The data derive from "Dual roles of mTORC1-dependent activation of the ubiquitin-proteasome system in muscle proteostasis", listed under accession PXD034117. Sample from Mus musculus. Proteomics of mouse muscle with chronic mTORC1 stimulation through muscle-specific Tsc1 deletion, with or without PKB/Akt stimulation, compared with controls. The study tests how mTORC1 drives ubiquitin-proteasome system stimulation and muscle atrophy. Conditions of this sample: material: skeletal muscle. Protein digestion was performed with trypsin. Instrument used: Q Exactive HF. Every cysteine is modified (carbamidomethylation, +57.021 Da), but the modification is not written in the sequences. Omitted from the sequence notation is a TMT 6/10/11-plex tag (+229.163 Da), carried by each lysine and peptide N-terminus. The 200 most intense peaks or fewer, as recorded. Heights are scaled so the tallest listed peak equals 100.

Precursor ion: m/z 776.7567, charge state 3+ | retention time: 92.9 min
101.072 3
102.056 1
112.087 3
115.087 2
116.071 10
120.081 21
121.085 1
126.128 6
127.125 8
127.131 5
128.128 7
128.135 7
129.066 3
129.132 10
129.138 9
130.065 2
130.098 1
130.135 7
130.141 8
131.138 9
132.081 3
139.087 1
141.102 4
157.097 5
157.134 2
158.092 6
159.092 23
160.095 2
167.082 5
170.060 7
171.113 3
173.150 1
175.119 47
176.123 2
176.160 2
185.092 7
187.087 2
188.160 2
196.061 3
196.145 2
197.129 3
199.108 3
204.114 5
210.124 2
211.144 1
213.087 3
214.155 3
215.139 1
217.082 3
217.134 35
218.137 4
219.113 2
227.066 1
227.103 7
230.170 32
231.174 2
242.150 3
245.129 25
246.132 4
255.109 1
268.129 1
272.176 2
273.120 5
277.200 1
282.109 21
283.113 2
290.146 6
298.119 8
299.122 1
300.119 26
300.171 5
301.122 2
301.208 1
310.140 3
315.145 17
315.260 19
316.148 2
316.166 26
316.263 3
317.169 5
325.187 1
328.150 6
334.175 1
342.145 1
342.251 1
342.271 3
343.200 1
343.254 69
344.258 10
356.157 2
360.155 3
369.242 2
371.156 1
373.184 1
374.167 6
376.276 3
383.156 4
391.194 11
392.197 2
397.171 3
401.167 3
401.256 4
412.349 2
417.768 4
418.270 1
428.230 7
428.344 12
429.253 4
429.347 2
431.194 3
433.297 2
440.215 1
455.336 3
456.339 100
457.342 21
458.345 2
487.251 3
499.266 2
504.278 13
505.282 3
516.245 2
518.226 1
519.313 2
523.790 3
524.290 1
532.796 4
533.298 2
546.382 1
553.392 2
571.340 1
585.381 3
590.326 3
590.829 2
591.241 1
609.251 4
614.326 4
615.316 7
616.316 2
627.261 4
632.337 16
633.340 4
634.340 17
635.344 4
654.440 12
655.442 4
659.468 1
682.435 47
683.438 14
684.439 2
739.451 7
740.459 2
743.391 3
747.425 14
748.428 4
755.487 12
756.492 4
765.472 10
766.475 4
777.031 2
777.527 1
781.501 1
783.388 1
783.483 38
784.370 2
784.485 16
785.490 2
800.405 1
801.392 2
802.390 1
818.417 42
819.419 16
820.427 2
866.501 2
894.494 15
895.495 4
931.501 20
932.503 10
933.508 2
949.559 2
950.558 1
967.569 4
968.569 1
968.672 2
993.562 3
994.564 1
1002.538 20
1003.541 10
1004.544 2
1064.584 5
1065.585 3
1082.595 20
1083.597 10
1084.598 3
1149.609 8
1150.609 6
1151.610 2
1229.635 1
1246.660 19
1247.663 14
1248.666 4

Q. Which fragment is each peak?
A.
- b2, 456.339
- b1, 343.254
- y1, 175.119
- b4, 682.435
- y6, 818.417
- b5, 783.483
- PF-CO internal, 217.134
- cleaved tag, 230.170
- PFA internal, 316.166
- PSD internal, 300.119
- PF internal, 245.129
- immonium W, 159.092
- immonium F, 120.081
- PSD-H2O internal, 282.109
- b2 isotope, 457.342
- y8, 1002.538
- b8, 1082.595
- y7, 931.501
- a1, 315.260
- y10, 1246.660
- WQ internal, 315.145
- y6 isotope, 819.419
- y5, 632.337
- b5 isotope, 784.485
- b4 isotope, 683.438
- y10 isotope, 1247.663
- y4, 504.278
- a4, 654.440
- a2, 428.344
- a5, 755.487
- y3, 391.194
- reporter, 129.132
- b5-H2O, 765.472
- b8 isotope, 1083.597
- y7 isotope, 932.503
- b1 isotope, 344.258
- y8 isotope, 1003.541
- reporter, 131.138
- reporter, 129.138
- reporter, 127.125
- y9, 1149.609
- reporter, 130.141
- PS internal, 185.092
- PE internal, 227.103
- IWQ internal, 428.230
- reporter, 128.135
- y5-NH3, 615.316
- reporter, 130.135
- reporter, 128.128
- reporter, 126.128
- y2, 290.146
- y1-NH3, 158.092
- PET internal, 328.150
- y9 isotope, 1150.609
- y3-NH3, 374.167
- PS-H2O internal, 167.082
- b8-H2O, 1064.584
- PS-CO internal, 157.097
- y2-NH3, 273.120
- PFA internal isotope, 317.169
- IW internal, 300.171
- reporter, 127.131
- PF-CO internal isotope, 218.137
- y5 isotope, 633.340
- PFAI internal, 429.253
- y10 2nd isotope, 1248.666
- b5-H2O isotope, 766.475
- b7, 967.569
- y5-H2O, 614.326
- a4 isotope, 655.442
- a5 isotope, 756.492
- PF internal isotope, 246.132
- PETPSD internal, 627.261
- TP internal, 199.108
- TPSD internal, 401.167
- DP internal, 213.087
- DPF internal, 360.155
- immonium Q, 101.072
- immonium R-NH3, 112.087
- y4 isotope, 505.282
- DPFA internal, 431.194
- TP-CO internal, 171.113
- QI-CO internal, 214.155
- PET-H2O internal, 310.140
- y4-NH3, 487.251
- IT-H2O internal, 197.129
- a1 isotope, 316.263
- b8 2nd isotope, 1084.598
- QI internal, 242.150
- b8-H2O isotope, 1065.585
- PSDP internal, 397.171
- TD internal, 217.082
- PFAIWQ internal, 743.391
- PSD-H2O internal isotope, 283.113
- b5 2nd isotope, 785.490
- y8 2nd isotope, 1004.544
- b3, 553.392
- WQ internal isotope, 316.148
- y6 2nd isotope, 820.427
- y1 isotope, 176.123
- b7-H2O, 949.559
- a2 isotope, 429.347
- y7 2nd isotope, 933.508
- FA internal, 219.113
- b2 2nd isotope, 458.345
- y6-NH3, 801.392
- b4 2nd isotope, 684.439
- AIWQ internal, 499.266
- IW-CO internal, 272.176
- PSD internal isotope, 301.122
- y5-NH3 isotope, 616.316
- cleaved tag isotope, 231.174
- immonium W isotope, 160.095
- y9 2nd isotope, 1151.610
- y3 isotope, 392.197
- LP internal, 211.144
- IT internal, 215.139
- immonium F isotope, 121.085
- b7 isotope, 968.569
- y10-NH3, 1229.635
- QIT internal, 343.200
- QIT-H2O internal, 325.187
- immonium E, 102.056
- y6-NH3 isotope, 802.390
- y3-H2O, 373.184
- b7-H2O isotope, 950.558
- y6-H2O, 800.405

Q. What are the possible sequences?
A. LLPETPSDPFAIWQITDR
Conf.: near certain

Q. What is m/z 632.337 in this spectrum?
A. The ion observed at m/z 632.337 is y5. It represents the last 5 residues (QITDR), charge 1+.